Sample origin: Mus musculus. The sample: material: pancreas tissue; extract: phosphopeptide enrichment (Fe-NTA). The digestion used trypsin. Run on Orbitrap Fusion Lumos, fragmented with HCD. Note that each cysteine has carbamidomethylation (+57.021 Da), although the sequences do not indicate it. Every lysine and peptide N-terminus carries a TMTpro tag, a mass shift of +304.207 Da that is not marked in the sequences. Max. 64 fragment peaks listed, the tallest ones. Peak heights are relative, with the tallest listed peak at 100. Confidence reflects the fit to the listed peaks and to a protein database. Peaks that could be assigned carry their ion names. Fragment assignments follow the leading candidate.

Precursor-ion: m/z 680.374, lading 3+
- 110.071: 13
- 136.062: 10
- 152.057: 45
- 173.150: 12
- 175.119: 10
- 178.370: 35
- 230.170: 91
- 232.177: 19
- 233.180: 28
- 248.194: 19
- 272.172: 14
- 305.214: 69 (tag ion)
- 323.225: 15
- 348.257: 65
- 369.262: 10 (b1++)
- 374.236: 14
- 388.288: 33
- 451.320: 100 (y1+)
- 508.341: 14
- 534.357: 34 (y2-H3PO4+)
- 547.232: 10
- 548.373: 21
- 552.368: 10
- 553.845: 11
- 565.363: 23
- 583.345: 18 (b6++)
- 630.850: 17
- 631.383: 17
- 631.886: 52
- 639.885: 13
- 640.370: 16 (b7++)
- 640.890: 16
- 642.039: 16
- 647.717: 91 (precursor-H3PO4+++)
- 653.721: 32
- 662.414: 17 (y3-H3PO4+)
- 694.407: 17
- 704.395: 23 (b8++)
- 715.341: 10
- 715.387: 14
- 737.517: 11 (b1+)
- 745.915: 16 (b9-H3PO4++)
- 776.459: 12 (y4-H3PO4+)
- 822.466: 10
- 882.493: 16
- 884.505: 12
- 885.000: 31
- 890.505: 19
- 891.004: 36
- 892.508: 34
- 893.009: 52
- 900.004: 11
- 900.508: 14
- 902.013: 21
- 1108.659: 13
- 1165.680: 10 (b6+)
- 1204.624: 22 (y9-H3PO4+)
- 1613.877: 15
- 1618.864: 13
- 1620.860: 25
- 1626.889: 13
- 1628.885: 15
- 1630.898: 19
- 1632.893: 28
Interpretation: KGEGGQNQT[Phospho]K
Confidence: 99%
Other contenders: none found
Mods: phosphorylation on T9
Calculated monoisotopic mass: 2038.1030 Da
Explained intensity: 29%
Cleavages seen: 5 of 9
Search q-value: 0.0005
From protein: Ribosome-binding protein 1 (Rrbp1, Q99PL5)